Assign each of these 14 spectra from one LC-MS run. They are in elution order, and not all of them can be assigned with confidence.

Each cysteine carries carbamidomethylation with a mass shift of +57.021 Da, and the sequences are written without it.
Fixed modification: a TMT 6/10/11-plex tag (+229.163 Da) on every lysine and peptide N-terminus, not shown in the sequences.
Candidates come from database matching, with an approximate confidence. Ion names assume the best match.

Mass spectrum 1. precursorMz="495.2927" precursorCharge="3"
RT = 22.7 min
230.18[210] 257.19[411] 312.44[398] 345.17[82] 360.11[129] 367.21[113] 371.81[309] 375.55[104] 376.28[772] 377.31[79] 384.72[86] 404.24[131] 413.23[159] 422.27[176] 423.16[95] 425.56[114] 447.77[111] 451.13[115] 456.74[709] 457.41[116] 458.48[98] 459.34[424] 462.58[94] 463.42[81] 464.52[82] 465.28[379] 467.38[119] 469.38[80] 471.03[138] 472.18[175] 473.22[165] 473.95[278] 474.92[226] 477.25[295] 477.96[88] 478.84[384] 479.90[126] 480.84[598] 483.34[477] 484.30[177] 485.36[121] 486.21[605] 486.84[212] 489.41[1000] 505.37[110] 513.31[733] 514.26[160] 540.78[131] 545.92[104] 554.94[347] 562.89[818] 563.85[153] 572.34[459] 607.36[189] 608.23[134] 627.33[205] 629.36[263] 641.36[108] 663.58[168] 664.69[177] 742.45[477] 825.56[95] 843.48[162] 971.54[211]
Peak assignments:
376.28 y1+
513.31 y2+
257.19 y2++
641.36 y3+
456.74 y6++
572.34 b3+
629.36 b4+
843.48 b6+
422.27 b6++
971.54 b7+
486.21 b7++
554.94 b8++
413.23 b6-H2O++
477.25 b7-H2O++
545.92 b8-H2O++
371.81 y4++ or b5++
742.45 y4+ or b5+
489.41 precursor-H2O+++
377.31 y1+ iso1
Best hit: NIN[Deamidated]GITQHK
Chance of being right: 90%
Runners-up: N[Deamidated]INGITQHK 10%
Localization is not certain.
Modifications: deamidation on N3; Chemical formula: C59[13C]8H112N16[15N]2O19; Monoisotopic mass: 1482.8560 Da; Source protein: Serrate RNA effector molecule homolog (SRRT, Q9BXP5); Residues the ladder does not order: N1-N3, I5-T6

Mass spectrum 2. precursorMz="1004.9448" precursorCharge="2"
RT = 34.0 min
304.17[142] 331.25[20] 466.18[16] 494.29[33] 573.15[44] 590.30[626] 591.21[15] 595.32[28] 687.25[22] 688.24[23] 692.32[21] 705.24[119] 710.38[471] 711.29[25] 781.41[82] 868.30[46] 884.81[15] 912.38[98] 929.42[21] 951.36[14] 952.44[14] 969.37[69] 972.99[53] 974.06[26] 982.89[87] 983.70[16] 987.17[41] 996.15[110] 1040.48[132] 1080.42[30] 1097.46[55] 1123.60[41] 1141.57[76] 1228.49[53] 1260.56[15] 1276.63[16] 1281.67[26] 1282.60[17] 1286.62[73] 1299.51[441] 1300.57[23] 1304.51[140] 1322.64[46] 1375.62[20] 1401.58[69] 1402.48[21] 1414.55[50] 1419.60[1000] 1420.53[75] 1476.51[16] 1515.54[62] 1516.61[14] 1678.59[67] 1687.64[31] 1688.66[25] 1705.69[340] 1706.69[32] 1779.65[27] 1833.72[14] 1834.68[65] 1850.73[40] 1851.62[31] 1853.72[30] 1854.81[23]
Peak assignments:
304.17 y2+
590.30 y5+
705.24 y6+
868.30 y7+
969.37 y8+
1097.46 y9+
1228.49 y10+
1299.51 y11+
1414.55 y12+
1515.54 y13+
1678.59 y14+
331.25 b1+
494.29 b2+
595.32 b3+
710.38 b4+
781.41 b5+
912.38 b6+
1040.48 b7+
1141.57 b8+
1304.51 b9+
1419.60 b10+
1705.69 b13+
1834.68 b14+
573.15 y5-NH3+
687.25 y6-H2O+
688.24 y6-NH3+
951.36 y8-H2O+
1080.42 y9-NH3+
692.32 b4-H2O+
1123.60 b8-H2O+
1286.62 b9-H2O+
1401.58 b10-H2O+
1687.64 b13-H2O+
996.15 precursor-H2O++
591.21 y5+ iso1
711.29 b4+ iso1
1300.57 y11+ iso1
1402.48 b10-H2O+ iso1
1420.53 b10+ iso1
1516.61 y13+ iso1
1706.69 b13+ iso1
Best hit: TYTDAMQTYN[Deamidated]GNDER
Chance of being right: 99%
Modifications: deamidation on N10; Chemical formula: C80[13C]4H126N21[15N]O33S; Monoisotopic mass: 2007.8683 Da; Source protein: Tetraspanin-7 (TSPAN7, P41732); Residues the ladder does not order: G11-D13

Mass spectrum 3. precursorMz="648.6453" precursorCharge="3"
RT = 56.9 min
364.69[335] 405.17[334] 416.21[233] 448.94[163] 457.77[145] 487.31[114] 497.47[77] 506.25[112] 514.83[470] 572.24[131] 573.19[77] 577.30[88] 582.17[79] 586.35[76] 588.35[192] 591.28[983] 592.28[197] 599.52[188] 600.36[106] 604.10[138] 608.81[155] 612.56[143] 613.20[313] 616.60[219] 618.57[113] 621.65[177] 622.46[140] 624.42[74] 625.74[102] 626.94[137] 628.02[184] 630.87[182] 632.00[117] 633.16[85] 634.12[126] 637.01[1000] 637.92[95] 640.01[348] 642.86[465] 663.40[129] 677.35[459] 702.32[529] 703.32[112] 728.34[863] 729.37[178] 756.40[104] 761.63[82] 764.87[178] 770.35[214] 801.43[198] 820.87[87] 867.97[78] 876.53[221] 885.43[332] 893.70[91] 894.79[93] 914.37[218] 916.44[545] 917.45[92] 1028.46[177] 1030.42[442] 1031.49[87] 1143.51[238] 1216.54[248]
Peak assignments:
405.17 y3+
591.28 y4+
728.34 y5+
364.69 y5++
914.37 y6+
457.77 y6++
1028.46 y7+
514.83 y7++
1143.51 y8+
572.24 y8++
621.65 y9++
764.87 y12++
416.21 b2+
487.31 b3+
588.35 b4+
702.32 b5+
801.43 b6+
916.44 b7+
1030.42 b8+
1216.54 b9+
608.81 b9++
677.35 b10++
770.35 b11++
820.87 b12++
885.43 b13++
876.53 b13-H2O++
642.86 precursor-H2O+++
592.28 y4+ iso1
703.32 b5+ iso1
917.45 b7+ iso1
1031.49 b8+ iso1
Best hit: ADATNVN[Deamidated]NWHWTER
Chance of being right: 99%
Modifications: deamidation on N7; Chemical formula: C82[13C]4H123N24[15N]O27; Monoisotopic mass: 1942.9125 Da; Source protein: Activator of 90 kDa heat shock protein ATPase homolog 1 (AHSA1, O95433); Residues the ladder does not order: A1-D2

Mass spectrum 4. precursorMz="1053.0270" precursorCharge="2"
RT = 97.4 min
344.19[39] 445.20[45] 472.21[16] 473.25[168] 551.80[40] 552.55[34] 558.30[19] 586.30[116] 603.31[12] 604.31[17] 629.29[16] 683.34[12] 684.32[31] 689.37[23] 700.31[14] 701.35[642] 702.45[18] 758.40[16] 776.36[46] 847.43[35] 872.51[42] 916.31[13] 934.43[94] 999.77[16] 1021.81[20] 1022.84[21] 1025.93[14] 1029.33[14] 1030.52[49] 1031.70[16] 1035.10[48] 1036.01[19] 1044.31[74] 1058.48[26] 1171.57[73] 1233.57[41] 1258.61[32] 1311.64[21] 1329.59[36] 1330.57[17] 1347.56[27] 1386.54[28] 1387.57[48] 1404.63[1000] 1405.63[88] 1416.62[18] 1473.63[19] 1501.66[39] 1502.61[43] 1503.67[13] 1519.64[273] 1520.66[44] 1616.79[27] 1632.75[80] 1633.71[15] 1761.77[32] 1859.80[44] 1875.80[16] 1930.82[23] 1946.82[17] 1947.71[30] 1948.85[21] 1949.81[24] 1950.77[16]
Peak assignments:
689.37 y6+
776.36 y7+
847.43 y8+
934.43 y9+
1233.57 y11+
1347.56 y12+
1404.63 y13+
1519.64 y14+
1632.75 y15+
1761.77 y16+
344.19 b1+
473.25 b2+
586.30 b3+
701.35 b4+
1058.48 b7+
1171.57 b8+
1258.61 b9+
1416.62 b11+
1616.79 b13+
1859.80 b15+
1930.82 b16+
1386.54 y13-H2O+
1387.57 y13-NH3+
1501.66 y14-H2O+
1502.61 y14-NH3+
683.34 b4-H2O+
684.32 b4-NH3+
1311.64 b10-H2O+
445.20 a2+
558.30 a3+
702.45 b4+ iso1
1405.63 y13+ iso1
1520.66 y14+ iso1
1633.71 y15+ iso1
Best hit: NEIN[Deamidated]GNWISASSINEAR
Chance of being right: 99%
Modifications: deamidation on N4; Chemical formula: C86[13C]4H142N25[15N]O32; Monoisotopic mass: 2104.0388 Da; Source protein: Programmed cell death protein 4 (PDCD4, Q53EL6); Residues the ladder does not order: S12-I13, N14-E15

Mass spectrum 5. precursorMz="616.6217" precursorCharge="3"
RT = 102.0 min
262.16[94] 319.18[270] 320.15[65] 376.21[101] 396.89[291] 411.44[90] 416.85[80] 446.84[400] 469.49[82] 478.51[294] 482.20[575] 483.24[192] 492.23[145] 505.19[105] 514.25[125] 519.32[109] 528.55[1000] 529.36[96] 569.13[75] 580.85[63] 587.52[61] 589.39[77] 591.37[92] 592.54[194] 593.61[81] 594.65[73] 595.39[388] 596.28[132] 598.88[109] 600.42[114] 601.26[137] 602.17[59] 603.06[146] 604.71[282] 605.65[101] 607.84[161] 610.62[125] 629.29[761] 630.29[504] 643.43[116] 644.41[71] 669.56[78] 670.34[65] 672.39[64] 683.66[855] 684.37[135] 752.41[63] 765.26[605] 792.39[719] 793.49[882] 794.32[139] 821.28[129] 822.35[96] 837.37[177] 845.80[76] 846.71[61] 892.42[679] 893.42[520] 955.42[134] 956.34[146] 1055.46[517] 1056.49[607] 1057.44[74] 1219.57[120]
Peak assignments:
262.16 y2+
319.18 y3+
482.20 y4+
629.29 y5+
792.39 y6+
396.89 y6++
955.42 y7+
478.51 y7++
591.37 b3+
821.28 b5+
892.42 b6+
446.84 b6++
1055.46 b7+
528.55 b7++
683.66 b9++
765.26 b10++
793.49 b11++
837.37 b12++
519.32 b7-H2O++
610.62 precursor-H2O+++
483.24 y4+ iso1
Best hit: TPYDDAYYFYGSR via the M+1 peak
Chance of being right: 99%
Modifications: only the fixed ones; Chemical formula: C84[13C]4H116N17[15N]O26; Monoisotopic mass: 1845.8413 Da; Source protein: Centrosome and spindle pole-associated protein 1 (CSPP1, Q1MSJ5); Residues the ladder does not order: T1-Y3

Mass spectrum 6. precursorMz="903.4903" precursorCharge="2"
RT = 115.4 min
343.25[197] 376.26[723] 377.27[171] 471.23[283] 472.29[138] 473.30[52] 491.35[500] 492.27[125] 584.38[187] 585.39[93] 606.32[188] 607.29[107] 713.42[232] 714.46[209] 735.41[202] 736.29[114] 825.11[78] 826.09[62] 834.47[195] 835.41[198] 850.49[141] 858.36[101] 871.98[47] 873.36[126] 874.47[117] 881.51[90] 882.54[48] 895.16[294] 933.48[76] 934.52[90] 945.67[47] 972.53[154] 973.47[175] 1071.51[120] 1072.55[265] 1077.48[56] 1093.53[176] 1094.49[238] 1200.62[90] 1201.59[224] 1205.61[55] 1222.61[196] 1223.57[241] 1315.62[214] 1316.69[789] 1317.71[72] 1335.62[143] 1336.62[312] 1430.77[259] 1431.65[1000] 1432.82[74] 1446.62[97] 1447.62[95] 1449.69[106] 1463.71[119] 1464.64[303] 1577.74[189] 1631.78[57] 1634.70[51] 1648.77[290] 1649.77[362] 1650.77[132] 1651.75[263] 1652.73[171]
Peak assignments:
376.26 y1+
491.35 y2+
606.32 y3+
735.41 y4+
834.47 y5+
933.48 y6+
1093.53 y7+
1222.61 y8+
1335.62 y9+
1463.71 y10+
343.25 b1+
471.23 b2+
584.38 b3+
713.42 b4+
873.36 b5+
972.53 b6+
1071.51 b7+
1200.62 b8+
1315.62 b9+
1430.77 b10+
1205.61 y8-NH3+
377.27 y1+ iso1
492.27 y2+ iso1
585.39 b3+ iso1
736.29 y4+ iso1
Best hit: LQIQ[Deamidated]CVVEDDK
Chance of being right: 99%
Modifications: deamidation on Q4; Chemical formula: C72[13C]8H134N16[15N]2O26S; Monoisotopic mass: 1804.9646 Da; Residues the ladder does not order: none

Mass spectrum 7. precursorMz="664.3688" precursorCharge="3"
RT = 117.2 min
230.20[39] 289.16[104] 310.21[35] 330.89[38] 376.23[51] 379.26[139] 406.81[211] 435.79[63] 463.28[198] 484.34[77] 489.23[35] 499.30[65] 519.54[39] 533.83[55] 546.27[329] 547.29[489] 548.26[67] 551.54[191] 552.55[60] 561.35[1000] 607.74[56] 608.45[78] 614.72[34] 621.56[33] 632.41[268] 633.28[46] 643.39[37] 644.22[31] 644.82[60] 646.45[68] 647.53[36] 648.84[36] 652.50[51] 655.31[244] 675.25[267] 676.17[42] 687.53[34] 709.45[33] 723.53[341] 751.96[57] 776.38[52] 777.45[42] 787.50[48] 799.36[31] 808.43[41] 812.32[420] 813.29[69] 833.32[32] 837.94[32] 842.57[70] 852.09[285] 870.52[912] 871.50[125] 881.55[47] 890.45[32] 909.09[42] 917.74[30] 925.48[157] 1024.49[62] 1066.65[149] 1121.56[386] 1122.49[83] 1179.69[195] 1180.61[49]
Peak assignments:
289.16 y2+
489.23 y4+
546.27 y5+
675.25 y6+
812.32 y7+
406.81 y7++
925.48 y8+
463.28 y8++
1024.49 y9+
1121.56 y10+
561.35 y10++
547.29 b3+
379.26 b5++
870.52 b6+
1066.65 b8+
533.83 b8++
1179.69 b9+
723.53 b11++
751.96 b12++
787.50 b13++
852.09 b14++
909.09 b15++
632.41 a4+
842.57 a6+
548.26 b3+ iso1
676.17 y6+ iso1
813.29 y7+ iso1
871.50 b6+ iso1
1122.49 y10+ iso1
1180.61 b9+ iso1
Best hit: PGYIPIPVLHEGAENR
Chance of being right: 99%
Modifications: only the fixed ones; Chemical formula: C88[13C]4H144N23[15N]O25; Monoisotopic mass: 1990.0839 Da; Source protein: BAG family molecular chaperone regulator 3 (BAG3, O95817); Residues the ladder does not order: P1-Y3, I4-P5

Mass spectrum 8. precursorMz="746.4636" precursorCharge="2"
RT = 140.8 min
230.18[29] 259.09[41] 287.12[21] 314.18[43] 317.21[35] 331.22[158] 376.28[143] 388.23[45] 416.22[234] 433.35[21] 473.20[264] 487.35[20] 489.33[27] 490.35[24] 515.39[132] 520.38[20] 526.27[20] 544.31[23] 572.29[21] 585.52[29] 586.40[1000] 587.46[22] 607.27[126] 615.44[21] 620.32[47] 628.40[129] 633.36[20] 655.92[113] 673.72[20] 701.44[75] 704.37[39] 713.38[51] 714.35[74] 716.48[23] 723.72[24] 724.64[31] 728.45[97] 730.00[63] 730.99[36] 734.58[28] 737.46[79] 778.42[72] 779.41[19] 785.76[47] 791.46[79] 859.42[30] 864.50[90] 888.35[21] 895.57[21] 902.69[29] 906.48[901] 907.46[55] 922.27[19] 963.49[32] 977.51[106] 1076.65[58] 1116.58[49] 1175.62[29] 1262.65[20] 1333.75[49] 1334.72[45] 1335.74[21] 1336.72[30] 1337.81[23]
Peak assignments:
376.28 y1+
489.33 y2+
586.40 y3+
701.44 y4+
864.50 y5+
977.51 y6+
1076.65 y7+
1175.62 y8+
317.21 b1+
416.22 b2+
515.39 b3+
628.40 b4+
791.46 b5+
906.48 b6+
1116.58 b8+
388.23 a2+
487.35 a3+
737.46 precursor-H2O++
587.46 y3+ iso1
907.46 b6+ iso1
Best hit: SVVLYDPLK
Chance of being right: 99%
Modifications: only the fixed ones; Chemical formula: C65[13C]8H120N12[15N]2O18; Monoisotopic mass: 1490.9114 Da; Source protein: Elongator complex protein 2 (ELP2, Q6IA86); Residues the ladder does not order: none

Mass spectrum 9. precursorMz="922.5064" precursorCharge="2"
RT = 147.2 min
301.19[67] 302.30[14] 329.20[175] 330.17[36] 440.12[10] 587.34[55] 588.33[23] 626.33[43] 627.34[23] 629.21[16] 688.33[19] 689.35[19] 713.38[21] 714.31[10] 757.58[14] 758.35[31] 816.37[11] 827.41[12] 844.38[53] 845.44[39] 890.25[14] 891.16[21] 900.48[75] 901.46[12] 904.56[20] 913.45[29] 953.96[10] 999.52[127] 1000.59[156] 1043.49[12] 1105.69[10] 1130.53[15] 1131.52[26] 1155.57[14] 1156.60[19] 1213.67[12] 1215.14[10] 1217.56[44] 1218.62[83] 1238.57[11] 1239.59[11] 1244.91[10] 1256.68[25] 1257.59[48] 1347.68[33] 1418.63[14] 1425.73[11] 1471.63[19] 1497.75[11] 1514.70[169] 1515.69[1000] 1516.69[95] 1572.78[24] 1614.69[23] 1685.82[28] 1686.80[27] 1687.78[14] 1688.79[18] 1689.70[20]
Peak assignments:
587.34 y5+
688.33 y6+
999.52 y9+
1217.56 y11+
1514.70 y14+
758.35 y14++
329.20 b1+
626.33 b4+
713.38 b5+
844.38 b6+
1155.57 b9+
1256.68 b10+
301.19 a1+
588.33 y5+ iso1
627.34 b4+ iso1
714.31 b5+ iso1
Best hit: VPAESMPTLTPAFPR via the M+1 peak
Chance of being right: 90%
Modifications: only the fixed ones; Chemical formula: C81[13C]4H136N19[15N]O23S; Monoisotopic mass: 1841.9912 Da; Source protein: Lysine-specific demethylase 3B (KDM3B, Q7LBC6); Residues the ladder does not order: P2-E4, P7-L9, P11-R15

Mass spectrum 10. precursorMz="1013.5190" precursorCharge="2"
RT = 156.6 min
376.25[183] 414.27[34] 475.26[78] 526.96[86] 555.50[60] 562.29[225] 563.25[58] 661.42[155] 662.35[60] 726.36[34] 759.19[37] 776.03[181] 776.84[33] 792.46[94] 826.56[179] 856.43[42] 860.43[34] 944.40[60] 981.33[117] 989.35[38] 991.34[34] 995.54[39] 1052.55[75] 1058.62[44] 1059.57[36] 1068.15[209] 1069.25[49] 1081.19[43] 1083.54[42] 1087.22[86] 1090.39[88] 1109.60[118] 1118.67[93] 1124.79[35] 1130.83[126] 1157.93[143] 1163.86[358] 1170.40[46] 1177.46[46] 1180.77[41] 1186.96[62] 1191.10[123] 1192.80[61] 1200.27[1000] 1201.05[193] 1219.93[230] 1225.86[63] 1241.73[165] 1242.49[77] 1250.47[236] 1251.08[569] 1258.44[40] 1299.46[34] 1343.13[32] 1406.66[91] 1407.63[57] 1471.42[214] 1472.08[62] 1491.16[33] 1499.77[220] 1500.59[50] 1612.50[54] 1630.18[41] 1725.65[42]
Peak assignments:
562.29 y4+
856.43 y6+
1499.77 y12+
1725.65 y14+
414.27 b2+
726.36 b5+
1083.54 b8+
563.25 y4+ iso1
1500.59 y12+ iso1
Best hit: ALLAQEQ[Deamidated]VSFFEEER
Chance of being right: 35%
Runners-up: ALLAQ[Deamidated]EQVSFFEEER 15%
Localization is not certain.

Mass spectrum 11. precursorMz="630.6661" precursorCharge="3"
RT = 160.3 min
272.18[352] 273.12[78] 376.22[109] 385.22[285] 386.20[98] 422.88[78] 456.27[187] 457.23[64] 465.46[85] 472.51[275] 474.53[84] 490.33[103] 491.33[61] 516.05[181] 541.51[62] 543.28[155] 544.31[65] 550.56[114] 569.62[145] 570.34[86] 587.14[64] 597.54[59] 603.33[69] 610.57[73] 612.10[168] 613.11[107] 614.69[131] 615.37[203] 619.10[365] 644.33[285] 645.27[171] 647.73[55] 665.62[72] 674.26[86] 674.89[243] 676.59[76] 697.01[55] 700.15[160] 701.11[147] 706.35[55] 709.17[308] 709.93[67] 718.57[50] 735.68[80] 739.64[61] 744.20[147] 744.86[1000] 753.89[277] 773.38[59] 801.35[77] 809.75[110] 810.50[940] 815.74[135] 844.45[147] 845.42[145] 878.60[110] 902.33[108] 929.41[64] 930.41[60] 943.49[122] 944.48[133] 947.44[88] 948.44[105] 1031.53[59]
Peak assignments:
272.18 y2+
385.22 y3+
456.27 y4+
644.33 y6+
773.38 y7+
947.44 y9+
474.53 y9++
844.45 b5+
943.49 b6+
516.05 b7++
809.75 b13++
929.41 y9-H2O+
709.17 b11-H2O++
744.86 b12-H2O++
543.28 y5+ or b3+
674.26 y12++ or b10++
386.20 y3+ iso1
457.23 y4+ iso1
Best hit: ALEDWVSSETSALPR
Chance of being right: 99%
Modifications: only the fixed ones; Chemical formula: C80[13C]4H133N20[15N]O28; Monoisotopic mass: 1888.9733 Da; Source protein: DDB1- and CUL4-associated factor 8 (DCAF8, Q5TAQ9); Residues the ladder does not order: A1-W5, T10-S11, P14-R15

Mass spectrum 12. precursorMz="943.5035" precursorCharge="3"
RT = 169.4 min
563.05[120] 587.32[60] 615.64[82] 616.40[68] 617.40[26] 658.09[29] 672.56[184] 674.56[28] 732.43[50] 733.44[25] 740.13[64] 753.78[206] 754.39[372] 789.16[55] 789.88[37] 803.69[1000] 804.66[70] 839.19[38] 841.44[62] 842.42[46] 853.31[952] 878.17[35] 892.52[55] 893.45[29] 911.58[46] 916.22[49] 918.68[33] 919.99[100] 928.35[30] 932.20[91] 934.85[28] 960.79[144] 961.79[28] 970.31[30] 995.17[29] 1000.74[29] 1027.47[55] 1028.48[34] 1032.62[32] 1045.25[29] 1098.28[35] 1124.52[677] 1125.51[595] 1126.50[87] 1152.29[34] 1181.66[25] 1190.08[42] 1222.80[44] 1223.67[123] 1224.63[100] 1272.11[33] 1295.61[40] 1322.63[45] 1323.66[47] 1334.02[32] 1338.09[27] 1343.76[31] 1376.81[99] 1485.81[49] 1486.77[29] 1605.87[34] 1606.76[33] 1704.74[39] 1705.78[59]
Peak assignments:
841.44 y7+
1027.47 y9+
1124.52 y10+
563.05 y10++
1223.67 y11+
1322.63 y12+
1485.81 y13+
615.64 b8++
1343.76 b9+
672.56 b9++
754.39 b10++
1605.87 b11+
803.69 b11++
1704.74 b12+
853.31 b12++
1045.25 b16++
1028.48 y9+ iso1
1125.51 y10+ iso1
1224.63 y11+ iso1
1486.77 y13+ iso1
1606.76 b11+ iso1
Best hit: NFRPQQTEIYVVPGETALAFYR
Chance of being right: 90%
Modifications: only the fixed ones; Chemical formula: C128[13C]4H199N32[15N]O36; Monoisotopic mass: 2827.4860 Da; Source protein: Cytochrome c oxidase assembly protein COX11, mitochondrial (COX11, Q9Y6N1); Residues the ladder does not order: N1-E8, G14-E15, A17-R22

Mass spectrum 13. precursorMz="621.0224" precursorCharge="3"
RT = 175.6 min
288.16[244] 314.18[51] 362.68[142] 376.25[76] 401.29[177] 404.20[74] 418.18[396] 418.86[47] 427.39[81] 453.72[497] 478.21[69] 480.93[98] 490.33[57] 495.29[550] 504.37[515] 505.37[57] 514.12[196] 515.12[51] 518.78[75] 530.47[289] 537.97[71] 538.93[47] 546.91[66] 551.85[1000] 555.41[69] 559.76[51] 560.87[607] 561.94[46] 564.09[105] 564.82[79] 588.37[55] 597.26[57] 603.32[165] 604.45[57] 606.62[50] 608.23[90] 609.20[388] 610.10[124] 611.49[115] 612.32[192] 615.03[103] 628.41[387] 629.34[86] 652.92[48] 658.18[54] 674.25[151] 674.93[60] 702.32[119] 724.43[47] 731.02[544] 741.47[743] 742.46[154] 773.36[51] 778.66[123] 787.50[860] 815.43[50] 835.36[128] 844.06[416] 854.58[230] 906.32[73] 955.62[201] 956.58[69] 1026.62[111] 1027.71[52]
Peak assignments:
288.16 y2+
401.29 y3+
628.41 y5+
741.47 y6+
854.58 y7+
955.62 y8+
478.21 y8++
1026.62 y9+
514.12 y9++
835.36 b6+
418.18 b6++
906.32 b7+
453.72 b7++
504.37 b8++
560.87 b9++
674.25 b11++
731.02 b12++
787.50 b13++
844.06 b14++
724.43 y6-NH3+
495.29 b8-H2O++
551.85 b9-H2O++
608.23 b10-H2O++
615.03 precursor-H2O+++
629.34 y5+ iso1
742.46 y6+ iso1
956.58 y8+ iso1
1027.71 y9+ iso1
Best hit: HD[Dehydrated]ADGQATLLNLLLR
Chance of being right: 40%
Runners-up: HDAD[Dehydrated]GQATLLNLLLR 40%
Localization is not certain.
Source protein: 26S proteasome non-ATPase regulatory subunit 3 (PSMD3, O43242)

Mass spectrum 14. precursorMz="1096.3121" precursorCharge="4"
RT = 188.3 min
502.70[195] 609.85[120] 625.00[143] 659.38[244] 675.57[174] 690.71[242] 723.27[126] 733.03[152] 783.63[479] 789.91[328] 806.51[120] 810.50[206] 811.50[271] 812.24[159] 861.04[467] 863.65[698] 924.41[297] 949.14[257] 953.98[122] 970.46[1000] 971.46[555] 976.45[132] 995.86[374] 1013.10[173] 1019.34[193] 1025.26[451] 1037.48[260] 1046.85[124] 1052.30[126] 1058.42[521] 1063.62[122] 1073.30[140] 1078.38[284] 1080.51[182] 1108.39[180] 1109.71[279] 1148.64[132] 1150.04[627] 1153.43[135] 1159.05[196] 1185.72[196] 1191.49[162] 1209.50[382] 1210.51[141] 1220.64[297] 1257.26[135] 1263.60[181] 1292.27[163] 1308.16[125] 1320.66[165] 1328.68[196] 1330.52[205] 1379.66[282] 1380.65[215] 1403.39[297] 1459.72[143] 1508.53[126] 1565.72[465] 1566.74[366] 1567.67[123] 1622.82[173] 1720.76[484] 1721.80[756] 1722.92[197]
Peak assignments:
723.27 y6+
810.50 y7+
924.41 y8+
1037.48 y9+
1108.39 y10+
1209.50 y11+
1379.66 y13+
1328.68 y25++
1459.72 y27++
806.51 b6+
502.70 b8++
675.57 b11++
733.03 b12++
789.91 b13++
863.65 b14++
949.14 b24+++
1025.26 b27+++
1058.42 b28+++
1153.43 b31+++
1263.60 b34+++
1330.52 b36+++
1191.49 y11-H2O+ or b32+++
1220.64 y23-H2O++ or b33+++
1210.51 y11+ iso1
1380.65 y13+ iso1
Best hit: AALPSHVVTMLDNFPTNLHPMSQLSAAVTALNSESNFAR via the M+1 peak
Chance of being right: 90%
Runners-up: AALPSHVVTMLDNFPTN[Deamidated]LHPMSQLSAAVTALNSESNFAR 5%
A deamidated peptide is hard to tell from a heavier isotope of the unmodified one.
Modifications: only the fixed ones; Chemical formula: C189[13C]4H307N52[15N]O59S2; Monoisotopic mass: 4380.2198 Da; Source protein: Citrate synthase, mitochondrial (CS, O75390); Residues the ladder does not order: A1-H6, T9-L11, P15-L24, S25-A26, S35-N36, F37-R39

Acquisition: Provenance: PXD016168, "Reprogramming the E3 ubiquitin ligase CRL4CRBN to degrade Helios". Sample source (organism): Homo sapiens. Sample details: run type: fraction series; strain: Jurkat; material: cells; health: T-cell acute lymphoblastic leukemia cell line; time: 4 hours; tmt channels: vehicle (DMSO) x3, ALV1 1 µM, ALV2 1 µM; fraction: 4. Protein cleavage by trypsin. Instrument = Orbitrap Fusion Lumos; fragmentation = CID. Low-resolution MS/MS; allow 0.5 m/z on fragment masses.